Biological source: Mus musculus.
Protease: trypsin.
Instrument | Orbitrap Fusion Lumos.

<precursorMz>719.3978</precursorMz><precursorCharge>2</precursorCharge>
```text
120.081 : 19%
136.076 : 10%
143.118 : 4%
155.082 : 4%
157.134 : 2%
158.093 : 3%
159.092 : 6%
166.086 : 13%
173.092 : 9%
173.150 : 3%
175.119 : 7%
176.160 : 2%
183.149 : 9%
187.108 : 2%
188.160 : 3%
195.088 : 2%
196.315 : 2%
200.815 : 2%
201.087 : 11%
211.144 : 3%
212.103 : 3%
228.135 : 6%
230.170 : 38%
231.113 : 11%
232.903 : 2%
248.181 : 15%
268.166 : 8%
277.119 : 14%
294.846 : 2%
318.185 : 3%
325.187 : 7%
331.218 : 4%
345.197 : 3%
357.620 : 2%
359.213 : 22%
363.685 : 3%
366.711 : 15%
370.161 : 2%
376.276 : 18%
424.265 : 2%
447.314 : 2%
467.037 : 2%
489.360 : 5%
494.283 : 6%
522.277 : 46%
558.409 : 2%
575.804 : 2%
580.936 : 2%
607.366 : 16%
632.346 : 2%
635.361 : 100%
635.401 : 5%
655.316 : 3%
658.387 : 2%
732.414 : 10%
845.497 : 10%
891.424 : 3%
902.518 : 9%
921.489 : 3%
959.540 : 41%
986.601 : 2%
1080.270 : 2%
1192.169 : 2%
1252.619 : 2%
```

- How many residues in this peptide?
  Its length is 11 residues.

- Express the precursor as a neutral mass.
  Take the m/z, subtract 1.00728, multiply what remains by 2, and you get 1436.781 Da.

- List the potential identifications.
  [TMT6plex]-EYLPIGGLAEF
Conf.: almost certain, 99%

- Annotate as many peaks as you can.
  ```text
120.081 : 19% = immonium F
136.076 : 10% = immonium Y
143.118 : 4% = ?
155.082 : 4% = ?
157.134 : 2% = ?
158.093 : 3% = ?
159.092 : 6% = ?
166.086 : 13% = y1
173.092 : 9% = AE-CO internal
173.150 : 3% = ?
175.119 : 7% = ?
176.160 : 2% = ?
183.149 : 9% = LP-CO internal
187.108 : 2% = ?
188.160 : 3% = ?
195.088 : 2% = ?
196.315 : 2% = ?
200.815 : 2% = ?
201.087 : 11% = AE internal
211.144 : 3% = LP internal
212.103 : 3% = ?
228.135 : 6% = IGG internal
230.170 : 38% = cleaved tag
231.113 : 11% = ?
232.903 : 2% = ?
248.181 : 15% = ?
268.166 : 8% = PIG internal
277.119 : 14% = y2-H2O
294.846 : 2% = ?
318.185 : 3% = ?
325.187 : 7% = PIGG internal
331.218 : 4% = a1
345.197 : 3% = ?
357.620 : 2% = ?
359.213 : 22% = b1
363.685 : 3% = ?
366.711 : 15% = ?
370.161 : 2% = ?
376.276 : 18% = ?
424.265 : 2% = ?
447.314 : 2% = ?
467.037 : 2% = ?
489.360 : 5% = ?
494.283 : 6% = a2
522.277 : 46% = b2
558.409 : 2% = ?
575.804 : 2% = ?
580.936 : 2% = ?
607.366 : 16% = a3
632.346 : 2% = ?
635.361 : 100% = b3
635.401 : 5% = ?
655.316 : 3% = ?
658.387 : 2% = ?
732.414 : 10% = b4
845.497 : 10% = b5
891.424 : 3% = ?
902.518 : 9% = b6
921.489 : 3% = ?
959.540 : 41% = b7
986.601 : 2% = ?
1080.270 : 2% = ?
1192.169 : 2% = ?
1252.619 : 2% = ?
```

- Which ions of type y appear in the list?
  y1.

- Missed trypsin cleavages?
  No.

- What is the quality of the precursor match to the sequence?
  Using the theoretical m/z of 719.3950, one obtains an error of +3.9 ppm.